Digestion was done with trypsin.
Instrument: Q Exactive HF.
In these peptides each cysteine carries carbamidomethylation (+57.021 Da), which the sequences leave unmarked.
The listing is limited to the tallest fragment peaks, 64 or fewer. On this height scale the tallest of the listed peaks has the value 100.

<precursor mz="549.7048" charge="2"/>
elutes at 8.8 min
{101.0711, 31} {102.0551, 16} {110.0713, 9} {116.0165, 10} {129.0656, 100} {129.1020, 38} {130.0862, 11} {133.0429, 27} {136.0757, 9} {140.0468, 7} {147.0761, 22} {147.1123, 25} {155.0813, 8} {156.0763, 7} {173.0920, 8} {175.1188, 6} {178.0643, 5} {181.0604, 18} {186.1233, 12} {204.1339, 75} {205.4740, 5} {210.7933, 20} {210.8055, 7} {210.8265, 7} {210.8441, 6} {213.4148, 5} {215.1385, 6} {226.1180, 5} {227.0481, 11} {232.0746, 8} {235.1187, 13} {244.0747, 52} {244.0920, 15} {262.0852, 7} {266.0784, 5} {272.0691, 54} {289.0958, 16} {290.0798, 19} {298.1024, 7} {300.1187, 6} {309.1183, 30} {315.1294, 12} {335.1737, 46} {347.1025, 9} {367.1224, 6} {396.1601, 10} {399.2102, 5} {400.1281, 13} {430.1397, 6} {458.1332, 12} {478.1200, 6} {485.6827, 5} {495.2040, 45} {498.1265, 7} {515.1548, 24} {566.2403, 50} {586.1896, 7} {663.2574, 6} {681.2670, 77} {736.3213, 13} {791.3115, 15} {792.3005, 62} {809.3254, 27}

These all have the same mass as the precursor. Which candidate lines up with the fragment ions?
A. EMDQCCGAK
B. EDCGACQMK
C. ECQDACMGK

Candidate C. Per candidate, the matched b and y ions number 1 for A, 2 for B and 8 for C.

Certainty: almost certain, 99%
Labelled peaks: 681.27 -> y6 | 204.13 -> y2 | 792.30 -> y7-NH3 | 272.07 -> b2-H2O | 566.24 -> y5 | 335.17 -> y3 | 495.20 -> y4 | 129.10 -> y1-H2O | 101.07 -> imm. Q | 809.33 -> y7 | 133.04 -> imm. C(cam) | 147.11 -> y1 | 515.15 -> b4-H2O | 290.08 -> b2 | 289.10 -> internal CQ | 102.06 -> a1 | 791.31 -> y7-H2O | 244.09 -> internal QD | 400.13 -> b3-H2O | 186.12 -> y2-H2O | 315.13 -> internal QDA | 130.09 -> y1-NH3 | 396.16 -> y7-H2O(2+) | 347.10 -> internal DAC | 232.07 -> internal AC | 262.09 -> a2 | 586.19 -> b5-H2O | 663.26 -> y6-H2O